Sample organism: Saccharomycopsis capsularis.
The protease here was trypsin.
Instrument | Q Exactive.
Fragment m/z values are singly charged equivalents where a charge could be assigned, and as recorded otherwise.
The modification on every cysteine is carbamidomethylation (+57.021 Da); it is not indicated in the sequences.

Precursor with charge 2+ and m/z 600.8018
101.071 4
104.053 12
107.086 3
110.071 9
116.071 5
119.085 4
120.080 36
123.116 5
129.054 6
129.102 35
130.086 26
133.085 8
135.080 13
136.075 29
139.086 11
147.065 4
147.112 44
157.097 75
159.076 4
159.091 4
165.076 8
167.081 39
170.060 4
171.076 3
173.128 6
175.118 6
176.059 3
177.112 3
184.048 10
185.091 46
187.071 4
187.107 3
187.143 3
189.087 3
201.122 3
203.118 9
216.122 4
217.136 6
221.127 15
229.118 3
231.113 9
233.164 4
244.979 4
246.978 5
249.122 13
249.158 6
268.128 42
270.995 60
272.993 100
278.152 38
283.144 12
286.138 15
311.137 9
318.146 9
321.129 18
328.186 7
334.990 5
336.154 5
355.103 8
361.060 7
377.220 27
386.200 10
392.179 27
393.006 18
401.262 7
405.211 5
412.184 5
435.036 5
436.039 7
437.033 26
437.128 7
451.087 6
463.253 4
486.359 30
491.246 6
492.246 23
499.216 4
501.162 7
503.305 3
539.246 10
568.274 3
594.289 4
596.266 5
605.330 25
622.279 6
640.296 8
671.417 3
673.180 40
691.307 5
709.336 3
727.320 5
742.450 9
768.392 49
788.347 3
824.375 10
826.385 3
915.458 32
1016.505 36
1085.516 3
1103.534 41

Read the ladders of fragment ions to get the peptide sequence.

For the precursor at m/z 600.8018 in charge state 2+, the neutral mass is 1199.589 Da.

The y series is read from the C-terminus and starts from water plus a proton (19.018):
y1 147.112: +128.094 = K
y2 278.152: +131.040 = M
y3 377.220: +99.068 = V
y4 492.246: +115.026 = D
y5 605.330: +113.084 = L/I
y6 768.392: +163.062 = Y
y7 915.458: +147.066 = F
y8 1016.505: +101.047 = T
y9 1103.534: +87.029 = S
From the final y ion to the full peptide (MH+): 97.06 = P

Series: b; read from: N-terminus; start: a proton (1.007):
b2 185.091: +184.084 = maybe P + S; order not shown
b3 286.138: +101.047 = T
b5 596.266: +310.128 = maybe F + Y; order not shown
b7 824.375: +228.109 = maybe D + L/I, or E + V, or M + P; order not shown
Mass difference, last b ion to MH+ minus H2O: 358.21 = residues not identified by this step

The sequence assigned to this spectrum is PSTFYLDVMK, and its computed mass is 1199.590 Da. The masses do not tell L from I, so that choice is not read from the ladders.

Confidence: secure, 99%
Fragment annotation:
157.097  a(2)
768.392  y(6)
185.091  b(2)
147.112  y(1)
268.128  b(3)-18
1103.534  y(9)
167.081  b(2)-18
278.152  y(2)
120.080  F immonium
1016.505  y(8)
129.102  y(1)-18
915.458  y(7)
136.075  Y immonium
392.179  internal YLD
377.220  y(3)
130.086  y(1)-17
605.330  y(5)
492.246  y(4)
221.127  internal TF-28
286.138  b(3)
249.122  internal TF
283.144  internal FY-28
104.053  M immonium
824.375  b(7)
539.246  internal FYLD
311.137  internal FY
231.113  internal TF-18
318.146  internal STF-18
328.186  internal LDV
491.246  internal YLDV
336.154  internal STF
412.184  internal TFY
596.266  b(5)
499.216  internal STFY
568.274  a(5)
171.076  internal ST-18
229.118  internal LD
189.087  internal ST
201.122  internal LD-28